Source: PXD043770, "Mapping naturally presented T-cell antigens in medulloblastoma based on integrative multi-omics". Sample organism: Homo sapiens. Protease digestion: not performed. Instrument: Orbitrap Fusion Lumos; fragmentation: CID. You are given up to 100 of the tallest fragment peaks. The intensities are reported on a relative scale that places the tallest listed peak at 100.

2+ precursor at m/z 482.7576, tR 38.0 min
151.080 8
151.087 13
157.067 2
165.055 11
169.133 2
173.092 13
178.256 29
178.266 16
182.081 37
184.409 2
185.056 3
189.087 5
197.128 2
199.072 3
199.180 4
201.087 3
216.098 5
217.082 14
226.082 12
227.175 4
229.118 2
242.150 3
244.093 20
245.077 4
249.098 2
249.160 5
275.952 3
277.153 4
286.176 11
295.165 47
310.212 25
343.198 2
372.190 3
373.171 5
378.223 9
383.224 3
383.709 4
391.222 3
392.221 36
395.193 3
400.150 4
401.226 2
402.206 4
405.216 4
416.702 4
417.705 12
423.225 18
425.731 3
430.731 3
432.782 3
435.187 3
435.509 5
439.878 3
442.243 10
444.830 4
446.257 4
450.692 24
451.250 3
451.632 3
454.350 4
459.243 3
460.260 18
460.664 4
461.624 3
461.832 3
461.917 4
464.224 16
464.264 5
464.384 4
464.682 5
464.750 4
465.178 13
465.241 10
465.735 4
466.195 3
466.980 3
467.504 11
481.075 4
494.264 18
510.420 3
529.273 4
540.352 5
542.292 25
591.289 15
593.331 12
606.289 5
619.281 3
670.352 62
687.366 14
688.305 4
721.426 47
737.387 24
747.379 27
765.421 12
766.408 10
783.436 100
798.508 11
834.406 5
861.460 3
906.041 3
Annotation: {"y1 +Y": 182.081, "y2 +L": 295.165, "y3 +Q": 423.225, "y4 +A": 494.264, "y5 +V": 593.331, "y6 +K": 721.426, "y7^2+ +E": 425.731, "b2 +NE": 244.093, "b3 +K": 372.190, "b5 +VA": 542.292, "b6 +Q": 670.352, "b7 +L": 783.436, "b7^2+": 392.221, "y2-H2O": 277.153, "y3-H2O": 405.216, "b2-H2O": 226.082, "b7-H2O": 765.421, "b7-NH3": 766.408, "b7-NH3^2+": 383.709, "a2": 216.098, "QL internal": 242.150}
Ranking:
  NEKVAQLY, probability 0.99
Mods: none
Chemical formula: C43H69N11O14
Matched intensity: 47%
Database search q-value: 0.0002
Protein match: Lanosterol 14-alpha demethylase (CYP51A1, Q16850)
Position in protein: 226-233
Observed mass: 963.501 Da